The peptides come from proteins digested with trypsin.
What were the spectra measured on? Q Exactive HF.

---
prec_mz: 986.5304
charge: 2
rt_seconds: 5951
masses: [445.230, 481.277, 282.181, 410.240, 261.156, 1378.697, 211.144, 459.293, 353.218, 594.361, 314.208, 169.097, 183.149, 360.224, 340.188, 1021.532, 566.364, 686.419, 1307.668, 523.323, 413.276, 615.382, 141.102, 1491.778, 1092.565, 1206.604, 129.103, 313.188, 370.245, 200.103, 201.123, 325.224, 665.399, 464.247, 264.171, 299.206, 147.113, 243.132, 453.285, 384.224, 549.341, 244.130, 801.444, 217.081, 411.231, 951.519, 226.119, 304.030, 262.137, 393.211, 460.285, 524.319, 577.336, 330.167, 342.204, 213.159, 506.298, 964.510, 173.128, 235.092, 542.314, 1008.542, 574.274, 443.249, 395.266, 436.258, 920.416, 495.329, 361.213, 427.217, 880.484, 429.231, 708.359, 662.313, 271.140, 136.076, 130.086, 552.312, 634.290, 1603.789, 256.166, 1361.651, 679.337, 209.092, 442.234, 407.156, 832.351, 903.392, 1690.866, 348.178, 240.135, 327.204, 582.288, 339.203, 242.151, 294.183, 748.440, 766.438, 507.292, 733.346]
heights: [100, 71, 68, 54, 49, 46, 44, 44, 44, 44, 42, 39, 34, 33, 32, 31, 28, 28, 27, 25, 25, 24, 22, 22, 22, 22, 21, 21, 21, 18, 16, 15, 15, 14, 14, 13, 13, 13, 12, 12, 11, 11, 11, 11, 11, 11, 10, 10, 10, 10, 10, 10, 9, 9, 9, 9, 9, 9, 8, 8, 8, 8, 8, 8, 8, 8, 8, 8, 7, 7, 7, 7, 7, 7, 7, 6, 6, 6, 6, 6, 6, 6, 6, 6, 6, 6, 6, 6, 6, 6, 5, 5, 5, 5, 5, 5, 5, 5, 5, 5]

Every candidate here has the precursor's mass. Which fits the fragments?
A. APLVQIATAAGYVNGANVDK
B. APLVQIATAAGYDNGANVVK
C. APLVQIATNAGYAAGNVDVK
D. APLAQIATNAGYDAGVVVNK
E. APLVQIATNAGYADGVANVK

Chosen: D (APLAQIATNAGYDAGVVVNK).

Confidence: very high
Labelled peaks:
mz,ion
129.103,y1-H2O
130.086,y1-NH3
136.076,imm Y
141.102,a2
147.113,y1
169.097,b2
183.149,PL-CO internal
200.103,AQ internal
211.144,PL internal
242.151,QI internal
244.130,y2-NH3
256.166,GVV internal
261.156,y2
264.171,b3-H2O
282.181,b3
313.188,LAQ internal
325.224,a4
327.204,AGVV internal
353.218,b4
360.224,y3
384.224,AQIA internal
407.156,AGYD internal
410.240,PLAQ internal
453.285,a5
459.293,y4
464.247,b5-NH3
481.277,b5
523.323,PLAQI internal
566.364,a6
577.336,b6-NH3
594.361,b6
615.382,y6
665.399,b7
686.419,y7
748.440,b8-H2O
766.438,b8
801.444,y8
880.484,b9
951.519,b10
964.510,y9
1008.542,b11
1021.532,y10
1092.565,y11
1206.604,y12
1307.668,y13
1378.697,y14
1491.778,y15
1690.866,y17